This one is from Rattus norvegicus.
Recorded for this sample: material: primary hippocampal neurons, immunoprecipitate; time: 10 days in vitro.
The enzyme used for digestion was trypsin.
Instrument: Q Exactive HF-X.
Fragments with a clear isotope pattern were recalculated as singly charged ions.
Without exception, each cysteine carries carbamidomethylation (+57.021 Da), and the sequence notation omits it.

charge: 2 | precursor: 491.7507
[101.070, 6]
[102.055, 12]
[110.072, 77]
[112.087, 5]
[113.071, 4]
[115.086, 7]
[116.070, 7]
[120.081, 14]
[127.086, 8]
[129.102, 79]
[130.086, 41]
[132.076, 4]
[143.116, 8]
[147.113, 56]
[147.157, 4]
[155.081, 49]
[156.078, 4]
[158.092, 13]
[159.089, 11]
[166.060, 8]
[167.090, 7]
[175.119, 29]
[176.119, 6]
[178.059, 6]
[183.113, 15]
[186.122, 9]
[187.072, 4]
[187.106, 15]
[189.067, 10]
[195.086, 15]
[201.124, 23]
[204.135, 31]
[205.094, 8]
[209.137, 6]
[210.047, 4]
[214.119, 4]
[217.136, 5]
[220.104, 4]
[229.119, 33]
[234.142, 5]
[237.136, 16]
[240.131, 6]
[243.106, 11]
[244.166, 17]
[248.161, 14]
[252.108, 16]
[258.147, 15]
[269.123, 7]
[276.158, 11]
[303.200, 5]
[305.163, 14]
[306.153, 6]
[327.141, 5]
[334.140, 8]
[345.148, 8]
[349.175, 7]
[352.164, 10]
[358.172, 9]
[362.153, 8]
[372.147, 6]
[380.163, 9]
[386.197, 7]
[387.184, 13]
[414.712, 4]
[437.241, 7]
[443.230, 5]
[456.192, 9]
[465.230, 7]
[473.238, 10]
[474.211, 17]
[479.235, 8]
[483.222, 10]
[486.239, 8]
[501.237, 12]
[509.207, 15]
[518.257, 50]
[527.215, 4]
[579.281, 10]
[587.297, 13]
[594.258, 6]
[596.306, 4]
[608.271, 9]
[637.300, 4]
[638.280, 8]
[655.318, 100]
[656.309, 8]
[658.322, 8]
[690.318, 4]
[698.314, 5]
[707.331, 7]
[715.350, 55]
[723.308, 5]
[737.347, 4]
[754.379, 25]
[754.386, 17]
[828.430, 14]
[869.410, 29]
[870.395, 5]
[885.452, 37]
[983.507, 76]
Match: LDVHNQEK
Conf.: 0.99
Formula: C41H67N13O15
Calculated mass: 981.4880 Da
Annotated peaks: Imm-Q 101.070; Imm-E 102.055; Imm-H 110.072; y1-H2O+ 129.102; y1-NH3+ 130.086; y1+ 147.113; a2+ 201.124; b2+ 229.119; y2-H2O+ 258.147; y2+ 276.158; int DVH 352.164; y3-NH3+ 387.184; int VHNQ 479.235; y4-NH3+ 501.237; int HNQE 509.207; y4+ 518.257; y5-H2O+ 637.300; y5+ 655.318; b6-NH3+ 690.318; y6+ 754.386; y7+ 869.410